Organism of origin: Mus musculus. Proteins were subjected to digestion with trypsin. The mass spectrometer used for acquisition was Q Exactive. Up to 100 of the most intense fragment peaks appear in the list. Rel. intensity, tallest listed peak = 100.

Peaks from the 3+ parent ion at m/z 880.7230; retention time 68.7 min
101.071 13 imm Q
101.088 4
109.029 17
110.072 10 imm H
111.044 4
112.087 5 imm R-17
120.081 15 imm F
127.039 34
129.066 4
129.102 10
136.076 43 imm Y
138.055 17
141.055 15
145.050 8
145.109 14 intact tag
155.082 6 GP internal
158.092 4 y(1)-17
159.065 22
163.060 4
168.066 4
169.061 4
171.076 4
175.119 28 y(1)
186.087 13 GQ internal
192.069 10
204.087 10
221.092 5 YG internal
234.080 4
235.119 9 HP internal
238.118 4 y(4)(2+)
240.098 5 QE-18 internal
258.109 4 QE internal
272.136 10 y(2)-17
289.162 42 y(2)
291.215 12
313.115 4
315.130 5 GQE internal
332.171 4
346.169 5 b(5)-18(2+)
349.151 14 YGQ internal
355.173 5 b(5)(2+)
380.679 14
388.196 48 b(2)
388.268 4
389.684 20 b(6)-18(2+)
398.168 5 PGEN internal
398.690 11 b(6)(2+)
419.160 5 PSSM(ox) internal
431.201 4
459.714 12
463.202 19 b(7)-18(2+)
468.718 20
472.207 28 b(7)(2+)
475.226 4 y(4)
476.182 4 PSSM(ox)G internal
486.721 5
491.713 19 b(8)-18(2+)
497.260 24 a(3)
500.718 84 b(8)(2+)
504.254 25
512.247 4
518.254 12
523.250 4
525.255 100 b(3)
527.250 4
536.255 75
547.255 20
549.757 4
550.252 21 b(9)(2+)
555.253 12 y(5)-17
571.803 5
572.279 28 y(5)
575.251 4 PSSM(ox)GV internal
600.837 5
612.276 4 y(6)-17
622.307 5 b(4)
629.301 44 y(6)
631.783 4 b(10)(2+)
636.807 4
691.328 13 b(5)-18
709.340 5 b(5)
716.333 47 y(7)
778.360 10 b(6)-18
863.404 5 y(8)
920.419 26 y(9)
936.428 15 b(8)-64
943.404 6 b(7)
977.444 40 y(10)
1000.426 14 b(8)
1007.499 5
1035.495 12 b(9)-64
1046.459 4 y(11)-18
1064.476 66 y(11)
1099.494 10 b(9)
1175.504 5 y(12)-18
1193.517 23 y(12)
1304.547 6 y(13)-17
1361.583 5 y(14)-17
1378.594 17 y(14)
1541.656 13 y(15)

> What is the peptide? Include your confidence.
(itraq4)-QDHPSSM(ox)GVYGQESGGFSGPGENR (99%)

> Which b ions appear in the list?
b2, b3, b4, b5, b6, b7, b8, b9 and b10.

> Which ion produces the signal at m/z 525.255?
The ion observed at m/z 525.255 is b(3). It represents the first 3 residues (QDH), charge 1+.

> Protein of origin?
RNA-binding protein EWS (Ewsr1, Q61545), residues 269 to 292.